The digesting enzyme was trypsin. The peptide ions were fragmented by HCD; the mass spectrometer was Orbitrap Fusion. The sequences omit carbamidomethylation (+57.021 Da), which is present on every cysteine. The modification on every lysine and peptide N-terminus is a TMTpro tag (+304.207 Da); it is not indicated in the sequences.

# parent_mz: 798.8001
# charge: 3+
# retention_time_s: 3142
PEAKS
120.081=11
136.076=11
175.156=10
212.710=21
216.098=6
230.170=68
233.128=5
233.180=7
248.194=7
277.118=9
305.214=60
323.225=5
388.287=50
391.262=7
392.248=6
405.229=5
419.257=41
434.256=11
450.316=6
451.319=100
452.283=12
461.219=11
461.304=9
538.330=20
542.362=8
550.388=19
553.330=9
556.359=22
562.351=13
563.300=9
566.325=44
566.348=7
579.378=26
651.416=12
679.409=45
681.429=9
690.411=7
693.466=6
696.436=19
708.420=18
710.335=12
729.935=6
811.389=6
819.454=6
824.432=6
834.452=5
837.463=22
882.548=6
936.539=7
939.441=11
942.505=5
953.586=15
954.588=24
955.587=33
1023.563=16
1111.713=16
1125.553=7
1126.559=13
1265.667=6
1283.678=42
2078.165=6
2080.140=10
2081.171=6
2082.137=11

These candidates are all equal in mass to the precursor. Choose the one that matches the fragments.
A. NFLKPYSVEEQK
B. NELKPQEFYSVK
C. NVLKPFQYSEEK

A = NFLKPYSVEEQK.

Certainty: confident, 99%
Explained peaks: 120.081: imm. F, 136.076: imm. Y, 305.214: tag ion, 391.262: a1, 419.257: b1, 451.319: y1, 538.330: a2, 556.359: b4(2+), 562.351: y2-17, 566.325: b2, 579.378: y2, 651.416: a3, 679.409: b3, 690.411: y3-18, 693.466: internal FLK, 708.420: y3, 729.935: b7(2+), 819.454: y4-18, 837.463: y4, 936.539: y5, 1023.563: y6, 1111.713: b4, 1265.667: y8-18, 1283.678: y8